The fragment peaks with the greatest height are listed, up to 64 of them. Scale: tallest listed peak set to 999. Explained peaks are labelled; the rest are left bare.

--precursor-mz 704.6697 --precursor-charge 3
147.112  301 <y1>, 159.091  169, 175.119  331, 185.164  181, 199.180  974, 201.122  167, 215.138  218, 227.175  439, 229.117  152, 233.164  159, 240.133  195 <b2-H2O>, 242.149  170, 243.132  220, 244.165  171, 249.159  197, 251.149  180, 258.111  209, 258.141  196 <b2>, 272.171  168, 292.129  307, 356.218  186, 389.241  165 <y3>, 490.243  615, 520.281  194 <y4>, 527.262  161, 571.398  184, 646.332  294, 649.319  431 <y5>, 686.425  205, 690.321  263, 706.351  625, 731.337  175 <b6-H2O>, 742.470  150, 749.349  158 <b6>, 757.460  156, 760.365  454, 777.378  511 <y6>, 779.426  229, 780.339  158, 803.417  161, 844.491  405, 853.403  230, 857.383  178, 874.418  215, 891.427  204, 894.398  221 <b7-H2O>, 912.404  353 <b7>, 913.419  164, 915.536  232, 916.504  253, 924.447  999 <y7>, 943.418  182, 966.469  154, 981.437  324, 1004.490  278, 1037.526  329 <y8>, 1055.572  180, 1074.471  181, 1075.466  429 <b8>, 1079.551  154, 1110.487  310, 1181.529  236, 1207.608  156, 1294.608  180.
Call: EKYQEAYYIFQEMIEK
Probability correct: 99%
PTMs: none
Elemental formula: C98H142N20O30S
Mass error: -2.3 ppm
Intensity explained: 27%
Backbone bonds with an ion: 10 of 15
Protein match: Coatomer subunit epsilon (100113719, A0A7M7LJG4)
Observed mass: 2110.987 Da

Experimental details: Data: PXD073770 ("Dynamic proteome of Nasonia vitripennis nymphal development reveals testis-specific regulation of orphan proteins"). The material is from Nasonia vitripennis. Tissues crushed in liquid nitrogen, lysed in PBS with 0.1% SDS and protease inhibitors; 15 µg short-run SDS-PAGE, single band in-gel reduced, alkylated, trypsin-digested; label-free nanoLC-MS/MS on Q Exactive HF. Proteins were digested with trypsin. Run on Q Exactive HF.